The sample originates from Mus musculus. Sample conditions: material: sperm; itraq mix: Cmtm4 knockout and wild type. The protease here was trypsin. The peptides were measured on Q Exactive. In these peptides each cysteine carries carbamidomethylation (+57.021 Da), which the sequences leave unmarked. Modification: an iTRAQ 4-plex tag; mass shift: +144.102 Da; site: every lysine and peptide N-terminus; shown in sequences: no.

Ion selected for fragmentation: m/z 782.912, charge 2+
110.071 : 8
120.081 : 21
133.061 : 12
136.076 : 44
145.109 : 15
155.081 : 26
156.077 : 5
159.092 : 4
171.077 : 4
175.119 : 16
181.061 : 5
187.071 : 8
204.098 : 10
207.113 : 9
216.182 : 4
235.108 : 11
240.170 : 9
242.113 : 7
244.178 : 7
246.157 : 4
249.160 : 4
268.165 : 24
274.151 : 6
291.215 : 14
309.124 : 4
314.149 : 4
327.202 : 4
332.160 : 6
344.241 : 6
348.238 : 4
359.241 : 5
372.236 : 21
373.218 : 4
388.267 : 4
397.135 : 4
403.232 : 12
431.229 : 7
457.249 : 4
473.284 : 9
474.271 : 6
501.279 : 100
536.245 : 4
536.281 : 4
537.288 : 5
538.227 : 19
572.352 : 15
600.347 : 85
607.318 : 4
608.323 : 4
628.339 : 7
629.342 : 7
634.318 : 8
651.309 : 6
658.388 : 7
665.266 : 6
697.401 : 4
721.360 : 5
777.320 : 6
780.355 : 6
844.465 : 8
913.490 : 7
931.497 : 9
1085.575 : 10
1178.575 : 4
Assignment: VGAEVPFSPGLYAN - very high, 99%
PTMs: only the fixed ones
Elemental formula: C70[13C]3H109N16[15N]O21
Monoisotopic mass: 1563.8055 Da
Backbone bonds with an ion: 10 of 13
Protein's organism: Mus musculus
Neutral mass: 1563.809 Da
Termini: one end was not made by the enzyme
Order taken from the database: G2-A3, P9-G10, L11-Y12
Marked peaks: {"imm(F)": 120.081, "y1": 133.061, "imm(Y)": 136.076, "intact tag": 145.109, "internal PG": 155.081, "y2-NH3": 187.071, "y2": 204.098, "internal FS-CO": 207.113, "a1": 216.182, "internal FS": 235.108, "internal SPG": 242.113, "b1": 244.178, "internal PGL": 268.165, "internal PFS-H2O": 314.149, "internal PFS": 332.160, "a3": 344.241, "b3": 372.236, "internal VPFS": 431.229, "a4": 473.284, "b4": 501.279, "a5": 572.352, "b5": 600.347, "y6": 634.318, "b6": 697.401, "b7": 844.465, "b8-H2O": 913.490, "b8": 931.497, "b10": 1085.575}